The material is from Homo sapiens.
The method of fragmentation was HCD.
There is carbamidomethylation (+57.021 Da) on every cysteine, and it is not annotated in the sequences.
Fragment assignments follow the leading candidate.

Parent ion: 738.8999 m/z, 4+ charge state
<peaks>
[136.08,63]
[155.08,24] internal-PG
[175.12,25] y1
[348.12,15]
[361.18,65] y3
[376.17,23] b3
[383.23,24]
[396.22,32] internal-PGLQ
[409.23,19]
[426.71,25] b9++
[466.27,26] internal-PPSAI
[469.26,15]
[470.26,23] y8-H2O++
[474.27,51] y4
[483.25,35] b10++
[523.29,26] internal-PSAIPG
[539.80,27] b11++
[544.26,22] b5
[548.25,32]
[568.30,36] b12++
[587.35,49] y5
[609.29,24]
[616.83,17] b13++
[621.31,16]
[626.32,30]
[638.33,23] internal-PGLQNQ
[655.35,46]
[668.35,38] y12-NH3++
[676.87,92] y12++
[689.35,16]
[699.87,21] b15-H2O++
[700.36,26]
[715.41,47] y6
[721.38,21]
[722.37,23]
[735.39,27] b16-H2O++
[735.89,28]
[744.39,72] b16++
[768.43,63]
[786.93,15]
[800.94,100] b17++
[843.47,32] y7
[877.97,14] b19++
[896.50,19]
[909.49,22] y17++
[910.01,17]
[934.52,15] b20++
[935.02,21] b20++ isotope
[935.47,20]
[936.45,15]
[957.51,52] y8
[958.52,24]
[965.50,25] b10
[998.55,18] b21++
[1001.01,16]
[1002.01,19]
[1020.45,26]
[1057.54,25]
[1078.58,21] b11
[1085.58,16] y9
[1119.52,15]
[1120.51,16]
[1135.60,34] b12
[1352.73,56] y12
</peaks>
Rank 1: THHPAPGPGLLGPPSAIPGLQNQQLLGER
Chance of being right: 99%
Other candidates: none
Modifications: none | Chemical formula: C131H210N40O38 | Mass error: -0.8 ppm | Measured neutral mass: 2951.570 Da | Order taken from the database: T1-H3, P4-A5, P6-G9, P14-A16, P18-G19, G27-E28